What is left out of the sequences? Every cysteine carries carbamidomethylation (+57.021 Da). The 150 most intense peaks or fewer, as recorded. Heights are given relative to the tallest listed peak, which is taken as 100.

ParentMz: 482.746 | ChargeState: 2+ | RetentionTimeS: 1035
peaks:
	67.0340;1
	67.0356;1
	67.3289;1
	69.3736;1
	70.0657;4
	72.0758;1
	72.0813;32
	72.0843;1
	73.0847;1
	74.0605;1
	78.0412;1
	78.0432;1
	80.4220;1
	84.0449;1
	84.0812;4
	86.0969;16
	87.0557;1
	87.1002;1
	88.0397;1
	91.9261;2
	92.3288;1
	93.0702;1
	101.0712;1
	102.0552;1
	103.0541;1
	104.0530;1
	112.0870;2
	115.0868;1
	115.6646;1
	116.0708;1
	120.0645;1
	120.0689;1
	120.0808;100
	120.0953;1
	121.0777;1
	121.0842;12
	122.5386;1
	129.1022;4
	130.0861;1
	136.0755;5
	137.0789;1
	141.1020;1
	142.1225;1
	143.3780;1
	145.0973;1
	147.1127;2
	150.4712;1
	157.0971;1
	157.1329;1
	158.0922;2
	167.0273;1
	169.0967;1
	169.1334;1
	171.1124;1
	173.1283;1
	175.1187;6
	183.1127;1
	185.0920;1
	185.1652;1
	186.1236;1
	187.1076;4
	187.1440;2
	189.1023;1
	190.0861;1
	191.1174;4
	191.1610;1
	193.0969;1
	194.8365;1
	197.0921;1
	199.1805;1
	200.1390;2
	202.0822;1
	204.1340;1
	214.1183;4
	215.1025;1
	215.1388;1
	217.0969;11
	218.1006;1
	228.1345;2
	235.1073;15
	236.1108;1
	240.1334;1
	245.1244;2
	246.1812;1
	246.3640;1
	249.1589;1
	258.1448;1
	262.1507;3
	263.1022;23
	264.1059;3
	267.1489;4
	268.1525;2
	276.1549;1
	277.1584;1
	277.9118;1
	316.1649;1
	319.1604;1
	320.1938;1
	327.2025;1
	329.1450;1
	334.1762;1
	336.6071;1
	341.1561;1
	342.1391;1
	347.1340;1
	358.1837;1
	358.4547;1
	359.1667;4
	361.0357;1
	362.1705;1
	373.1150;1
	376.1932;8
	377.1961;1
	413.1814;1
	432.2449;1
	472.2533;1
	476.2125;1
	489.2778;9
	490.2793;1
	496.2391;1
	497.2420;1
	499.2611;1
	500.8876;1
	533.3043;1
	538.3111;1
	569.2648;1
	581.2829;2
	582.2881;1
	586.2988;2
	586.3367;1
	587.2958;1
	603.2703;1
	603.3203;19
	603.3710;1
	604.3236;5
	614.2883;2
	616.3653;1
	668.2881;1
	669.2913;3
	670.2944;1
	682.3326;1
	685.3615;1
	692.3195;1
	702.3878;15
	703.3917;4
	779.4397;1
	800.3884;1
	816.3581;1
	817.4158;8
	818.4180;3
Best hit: FDVNINSR, probability 99%
Elemental formula: C41H65N13O14 | Calculated monoisotopic mass: 963.4774 Da | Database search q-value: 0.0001 | Source protein: Type IV pilus assembly PilZ (Cthe_2893, A3DJG2) | Taxon: Acetivibrio thermocellus | Neutral mass: 963.477 Da
Fragment assignments: y1 (175.1187) | y2 (262.1507) | y3 (376.1932) | y4 (489.2778) | y5 (603.3203) | y6 (702.3878) | y7 (817.4158) | b2 (263.1022) | b3 (362.1705) | b4 (476.2125) | y1-NH3 (158.0922) | y2-NH3 (245.1244) | y3-H2O (358.1837) | y3-NH3 (359.1667) | y4-NH3 (472.2533) | y5-NH3 (586.2988) | y6-NH3 (685.3615) | y7-NH3 (800.3884) | a2 (235.1073) | a3 (334.1762) | int(VN-CO) (186.1236) | int(DV-CO) (187.1076) | int(NI-CO) (200.1390) | int(NS) (202.0822) | int(VN) (214.1183) | int(DV) (215.1025) | int(NI) (228.1345) | int(VNI) (327.2025) | int(DVN) (329.1450) | Imm-V (72.0813) | Imm-L/I (86.0969) | Imm-N (87.0557) | Imm-D (88.0397) | Imm-R-NH3 (112.0870) | Imm-F (120.0808) | Imm-V isotope (73.0847) | Imm-L/I isotope (87.1002) | Imm-F isotope (121.0842) | a2 isotope (236.1108) | b2 isotope (264.1059) | y3 isotope (377.1961) | y4 isotope (490.2793) | y5 isotope (604.3236) | y6 isotope (703.3917) | y7 isotope (818.4180)

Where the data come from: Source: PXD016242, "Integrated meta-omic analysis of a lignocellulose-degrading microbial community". Recorded for this sample: organism: SEM1b microbial consortium (Ruminiclostridium thermocellum, Coprothermobacter proteolyticus, Methanothermobacter thermautotrophicus and others); material: cells from culture; medium: spruce cellulose medium; time: 13 h. The digesting enzyme was trypsin. The peptide ions were fragmented by HCD; the mass spectrometer was Q Exactive.